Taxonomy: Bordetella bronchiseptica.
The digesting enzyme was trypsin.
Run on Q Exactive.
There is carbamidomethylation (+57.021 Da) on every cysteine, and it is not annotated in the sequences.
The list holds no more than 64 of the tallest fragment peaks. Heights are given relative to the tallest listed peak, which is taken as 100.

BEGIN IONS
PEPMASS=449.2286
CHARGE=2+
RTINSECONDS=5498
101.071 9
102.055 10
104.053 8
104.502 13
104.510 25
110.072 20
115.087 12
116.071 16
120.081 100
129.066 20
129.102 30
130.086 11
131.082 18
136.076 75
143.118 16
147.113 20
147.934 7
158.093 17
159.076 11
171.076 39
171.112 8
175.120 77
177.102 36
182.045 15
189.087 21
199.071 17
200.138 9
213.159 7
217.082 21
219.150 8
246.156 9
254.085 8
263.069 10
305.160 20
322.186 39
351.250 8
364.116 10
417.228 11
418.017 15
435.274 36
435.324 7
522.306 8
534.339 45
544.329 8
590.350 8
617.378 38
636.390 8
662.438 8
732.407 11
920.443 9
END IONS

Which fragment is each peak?
175.12 (y1), 322.19 (y2), 435.27 (y3), 534.34 (y4), 217.08 (b2), 364.12 (b3), 158.09 (y1-NH3), 305.16 (y2-NH3), 617.38 (y5-CH4SO), 732.41 (y6-CH4SO), 199.07 (b2-H2O), 189.09 (a2), 417.23 (p-CH4SO^2+), 213.16 (int(VI)), 263.07 (int(DM(+15.99))), 104.05 (immonium M), 120.08 (immonium F)

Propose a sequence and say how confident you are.
TDM(+15.99)VIFR
ID confidence: 99%

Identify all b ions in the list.
b2 and b3.

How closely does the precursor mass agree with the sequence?
+0.1 ppm, based on a calculated m/z of 449.2286.

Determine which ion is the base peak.
At m/z 120.081: immonium F, corresponding to the immonium ion of phenylalanine.

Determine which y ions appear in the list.
y1, y2, y3 and y4.